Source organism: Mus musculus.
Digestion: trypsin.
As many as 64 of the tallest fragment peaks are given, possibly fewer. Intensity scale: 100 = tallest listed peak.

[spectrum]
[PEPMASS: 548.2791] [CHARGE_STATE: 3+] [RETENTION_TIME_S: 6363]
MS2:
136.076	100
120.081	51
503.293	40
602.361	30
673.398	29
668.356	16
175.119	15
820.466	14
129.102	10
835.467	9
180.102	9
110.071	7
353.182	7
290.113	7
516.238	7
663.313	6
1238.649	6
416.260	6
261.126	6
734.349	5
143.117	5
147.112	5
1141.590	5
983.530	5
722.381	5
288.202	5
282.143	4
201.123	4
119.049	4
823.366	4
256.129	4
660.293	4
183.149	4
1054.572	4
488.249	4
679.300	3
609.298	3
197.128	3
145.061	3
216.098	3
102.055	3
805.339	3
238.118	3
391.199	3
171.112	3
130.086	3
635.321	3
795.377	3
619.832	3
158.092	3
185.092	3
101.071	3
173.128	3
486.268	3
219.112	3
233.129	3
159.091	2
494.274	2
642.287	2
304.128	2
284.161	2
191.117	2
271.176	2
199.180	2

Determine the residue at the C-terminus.
R, that is, arginine.

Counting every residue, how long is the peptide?
It has 15 residues.

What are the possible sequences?
  GSYPPSAYFAVSQLR (prob. 99%)

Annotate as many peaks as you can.
mz,ion
175.119,y1
288.202,y2
416.260,y3
503.293,y4
602.361,y5
673.398,y6
820.466,y7
983.530,y8
1054.572,y9
1141.590,y10
1238.649,y11
619.832,y11++
668.356,y12++
145.061,b2
660.293,b7
823.366,b8
158.092,y1-NH3
271.176,y2-NH3
486.268,y4-NH3
290.113,b3-H2O
642.287,b7-H2O
143.117,internal-AV-CO
171.112,internal-AV
185.092,internal-PS
191.117,internal-FA-CO
216.098,internal-SQ
219.112,internal-FA
238.118,internal-PSA-H2O
256.129,internal-PSA
282.143,internal-PPS
353.182,internal-PPSA
663.313,internal-PPSAYF
101.071,immonium Q
120.081,immonium F
136.076,immonium Y
Probably co-isolated: LM[Oxidation]LLDATFR [z=2] - b2 261.126, y4 494.274, y5 609.298, y6 722.381, y7 835.467